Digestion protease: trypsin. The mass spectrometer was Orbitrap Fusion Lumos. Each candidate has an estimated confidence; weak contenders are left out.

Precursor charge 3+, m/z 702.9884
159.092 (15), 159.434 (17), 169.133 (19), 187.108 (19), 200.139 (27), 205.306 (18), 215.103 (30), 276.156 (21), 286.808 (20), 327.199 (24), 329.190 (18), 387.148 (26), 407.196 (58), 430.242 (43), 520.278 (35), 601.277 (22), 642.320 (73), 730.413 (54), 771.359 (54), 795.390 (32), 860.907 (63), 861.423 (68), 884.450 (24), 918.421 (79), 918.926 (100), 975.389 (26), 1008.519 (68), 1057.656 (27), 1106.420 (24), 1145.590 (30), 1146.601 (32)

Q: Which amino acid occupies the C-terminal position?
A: K = lysine.

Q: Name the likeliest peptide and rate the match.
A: GDVDMSEVEHFMPILMEK, probability 0.99

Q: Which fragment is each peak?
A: [(918.926, "y15(2+) isotope"), (918.421, "y15(2+)"), (1008.519, "y8"), (860.907, "y14(2+)"), (407.196, "y3"), (730.413, "y6"), (520.278, "y4"), (1146.601, "y9 isotope"), (795.390, "y13(2+)"), (1145.590, "y9"), (387.148, "b4"), (276.156, "y2")]

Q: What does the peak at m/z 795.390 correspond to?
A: You are looking at y13(2+) at m/z 795.390, which corresponds to the last 13 residues (SEVEHFMPILMEK), charge 2+.

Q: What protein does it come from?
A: AP-1 complex subunit mu-1 (AP1M1, Q9BXS5), residues 23 to 40.